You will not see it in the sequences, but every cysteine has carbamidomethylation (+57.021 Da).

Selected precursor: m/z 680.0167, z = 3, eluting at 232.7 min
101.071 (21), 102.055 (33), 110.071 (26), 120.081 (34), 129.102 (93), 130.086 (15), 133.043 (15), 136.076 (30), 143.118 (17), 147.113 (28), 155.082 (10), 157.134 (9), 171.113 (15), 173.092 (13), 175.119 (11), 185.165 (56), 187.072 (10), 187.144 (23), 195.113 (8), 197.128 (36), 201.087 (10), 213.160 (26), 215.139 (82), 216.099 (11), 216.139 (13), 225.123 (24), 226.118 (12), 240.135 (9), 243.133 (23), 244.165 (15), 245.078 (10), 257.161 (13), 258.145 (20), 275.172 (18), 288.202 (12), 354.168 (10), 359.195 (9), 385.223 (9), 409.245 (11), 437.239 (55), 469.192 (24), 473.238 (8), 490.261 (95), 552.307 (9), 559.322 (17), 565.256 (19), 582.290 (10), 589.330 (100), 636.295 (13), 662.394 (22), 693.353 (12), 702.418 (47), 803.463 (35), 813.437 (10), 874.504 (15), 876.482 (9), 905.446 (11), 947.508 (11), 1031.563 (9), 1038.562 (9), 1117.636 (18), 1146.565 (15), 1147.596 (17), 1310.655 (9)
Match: ELEDLKYSGEATLVSQQK (99%)
Mods: none
Elemental formula: C88H144N22O33
Calculated monoisotopic mass: 2037.0266 Da
Precursor error: +0.8 ppm
Backbone bonds with an ion: 10 of 17
From protein: Outer dynein arm-docking complex subunit 3 (ODAD3, A5D8V7)
Order taken from the database: E1-L2, E3-K6, S8-E10, S15-Q16
Identified fragments: immonium Q 101.071 | a1 102.055 | y1-H2O 129.102 | y1-NH3 130.086 | immonium Y 136.076 | y1 147.113 | int. AT-H2O 155.082 | int. AT 173.092 | int. LV-CO 185.165 | int. GE 187.072 | int. EA 201.087 | int. LV 213.160 | a2 215.139 | int. SQ 216.099 | b2-H2O 225.123 | b2 243.133 | int. ED 245.078 | y2-H2O 257.161 | y2-NH3 258.145 | y2 275.172 | b3-H2O 354.168 | b4-H2O 469.192 | y4-NH3 473.238 | y4 490.261 | y5 589.330 | y6 702.418 | y7 803.463 | y8 874.504 | y11 1147.596 | y12 1310.655

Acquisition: The biological material was derived from Homo sapiens. Conditions of this sample: material: ejaculated spermatozoa. Digestion protease: trypsin. Fragmented using HCD.